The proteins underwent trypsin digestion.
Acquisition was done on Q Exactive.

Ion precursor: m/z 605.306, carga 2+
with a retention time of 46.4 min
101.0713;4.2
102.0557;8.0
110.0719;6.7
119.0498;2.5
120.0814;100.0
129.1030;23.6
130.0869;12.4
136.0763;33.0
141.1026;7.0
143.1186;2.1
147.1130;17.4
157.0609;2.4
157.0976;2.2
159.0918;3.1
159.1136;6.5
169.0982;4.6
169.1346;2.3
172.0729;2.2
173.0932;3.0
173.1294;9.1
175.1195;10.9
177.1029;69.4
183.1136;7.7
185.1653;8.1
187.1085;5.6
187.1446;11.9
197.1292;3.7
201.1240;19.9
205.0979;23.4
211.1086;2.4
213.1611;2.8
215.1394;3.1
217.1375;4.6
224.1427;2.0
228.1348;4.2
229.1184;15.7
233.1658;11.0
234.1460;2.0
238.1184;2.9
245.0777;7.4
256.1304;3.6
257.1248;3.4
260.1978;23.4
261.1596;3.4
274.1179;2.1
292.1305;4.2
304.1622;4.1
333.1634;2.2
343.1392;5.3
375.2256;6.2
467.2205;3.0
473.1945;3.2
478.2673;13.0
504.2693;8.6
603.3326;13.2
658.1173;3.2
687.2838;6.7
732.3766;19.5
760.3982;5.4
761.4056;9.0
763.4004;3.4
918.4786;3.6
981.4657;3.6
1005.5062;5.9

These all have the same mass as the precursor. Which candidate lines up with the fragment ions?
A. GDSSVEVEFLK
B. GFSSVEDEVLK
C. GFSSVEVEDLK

Candidate C, GFSSVEVEDLK. b and y ions matched to peaks: 2 for A, 8 for B and 10 for C.

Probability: 99%
What each peak is: 102.0557 Imm-E; 120.0814 Imm-F; 129.1030 y1-18; 130.0869 y1-17; 147.1130 y1; 159.1136 int(SV-28); 169.0982 int(SV-18); 177.1029 a2; 187.1085 int(SV); 201.1240 int(VE-28); 205.0979 b2; 211.1086 int(VE-18); 229.1184 int(VE); 245.0777 int(ED); 260.1978 y2; 274.1179 b3-18; 292.1305 b3; 375.2256 y3; 504.2693 y4; 603.3326 y5; 732.3766 y6; 918.4786 y8; 1005.5062 y9